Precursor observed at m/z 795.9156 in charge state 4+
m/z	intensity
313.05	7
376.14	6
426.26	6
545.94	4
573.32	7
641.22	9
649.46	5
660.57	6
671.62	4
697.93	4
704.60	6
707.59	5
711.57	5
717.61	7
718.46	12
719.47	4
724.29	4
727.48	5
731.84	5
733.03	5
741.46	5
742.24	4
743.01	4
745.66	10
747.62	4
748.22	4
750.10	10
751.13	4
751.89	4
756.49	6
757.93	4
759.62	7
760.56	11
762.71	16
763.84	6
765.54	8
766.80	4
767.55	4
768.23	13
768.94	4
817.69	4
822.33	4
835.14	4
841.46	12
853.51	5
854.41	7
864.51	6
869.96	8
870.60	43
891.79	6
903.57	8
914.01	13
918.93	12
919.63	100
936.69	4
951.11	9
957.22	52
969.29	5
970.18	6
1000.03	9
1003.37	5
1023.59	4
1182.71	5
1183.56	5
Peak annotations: 718.46 = y6, 641.22 = y15(3+), 760.56 = y18(3+) +EQT, 841.46 = y20(3+) +EL, 919.63 = y22(3+) +FS, 957.22 = y23(3+) +L, 313.05 = b3 +[Acetyl]-AAQ, 426.26 = b4 +L, 573.32 = b5 +F, 1182.71 = b19(2+), 903.57 = b22(3+) +VED, 951.11 = y23-H2O(3+), 870.60 = y21(3+) or y8-H2O, 719.47 = y6 13C
Best match: [Acetyl]-AAQLFSELEQTFARK[TMT6plex]DDAAVEDVVTR
Confidence: highly likely, 90%
Formula: C136[13C]4H223N36[15N]O47; Theoretical neutral mass: 3179.6302 Da; Explained intensity: 49%; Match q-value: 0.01; Protein's organism: Pelagomonas calceolata

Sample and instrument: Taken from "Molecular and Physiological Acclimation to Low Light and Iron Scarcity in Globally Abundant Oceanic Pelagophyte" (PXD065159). This one is from Pelagomonas calceolata. enzyme=trypsin. Peptides were fragmented with CID and the spectra were recorded on LTQ Orbitrap Velos. MS2 resolution: low (0.5 m/z tolerance).